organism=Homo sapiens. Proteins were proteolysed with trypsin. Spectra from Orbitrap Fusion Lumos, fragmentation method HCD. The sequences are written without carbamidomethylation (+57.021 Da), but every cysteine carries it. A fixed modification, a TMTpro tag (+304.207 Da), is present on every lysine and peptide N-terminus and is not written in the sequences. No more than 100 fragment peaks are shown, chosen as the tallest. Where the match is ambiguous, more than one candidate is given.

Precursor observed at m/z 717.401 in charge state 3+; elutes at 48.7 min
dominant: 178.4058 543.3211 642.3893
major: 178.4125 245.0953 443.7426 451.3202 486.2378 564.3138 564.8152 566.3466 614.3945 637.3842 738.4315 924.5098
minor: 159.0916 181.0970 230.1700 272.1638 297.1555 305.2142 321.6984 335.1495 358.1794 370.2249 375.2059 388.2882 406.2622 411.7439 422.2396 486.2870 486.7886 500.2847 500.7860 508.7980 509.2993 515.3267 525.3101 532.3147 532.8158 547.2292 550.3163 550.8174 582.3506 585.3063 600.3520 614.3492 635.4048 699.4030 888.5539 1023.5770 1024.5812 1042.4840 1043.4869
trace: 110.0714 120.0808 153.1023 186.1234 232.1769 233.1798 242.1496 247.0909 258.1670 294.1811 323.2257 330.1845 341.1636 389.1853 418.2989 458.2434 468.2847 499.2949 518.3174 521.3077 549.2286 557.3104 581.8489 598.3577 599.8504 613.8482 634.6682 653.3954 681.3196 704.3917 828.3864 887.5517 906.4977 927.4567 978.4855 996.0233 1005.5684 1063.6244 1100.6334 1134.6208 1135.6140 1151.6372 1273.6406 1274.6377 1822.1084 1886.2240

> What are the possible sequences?
1. THVPM[Oxidation]LQVWTADK - very strong, 99%

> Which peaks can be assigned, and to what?
451.3202 → y1 +K
566.3466 → y2 +D
637.3842 → y3 +A
738.4315 → y4 +T
924.5098 → y5 +W
1023.5770 → y6 +V
1151.6372 → y7 +Q
406.2622 → b1 +T
543.3211 → b2 +H
272.1638 → b2 2+
642.3893 → b3 +V
321.6984 → b3 2+
370.2249 → b4 2+ +P
443.7426 → b5 2+ +M[Oxidation]
500.2847 → b6 2+ +L
564.3138 → b7 2+ +Q
613.8482 → b8 2+ +V
906.4977 → y5-H2O
1005.5684 → y6-H2O
1134.6208 → y7-NH3
525.3101 → b2-H2O
1063.6244 → b7-CH4SO
515.3267 → a2
614.3945 → a3
242.1496 → internal LQ
245.0953 → internal PM[Oxidation]
358.1794 → internal PM[Oxidation]L
389.1853 → internal M[Oxidation]LQ
458.2434 → internal VWTA
486.2378 → internal PM[Oxidation]LQ
585.3063 → internal PM[Oxidation]LQV
110.0714 → Imm-H
159.0916 → Imm-W
305.2142 → tag ion
1024.5812 → y6 isotope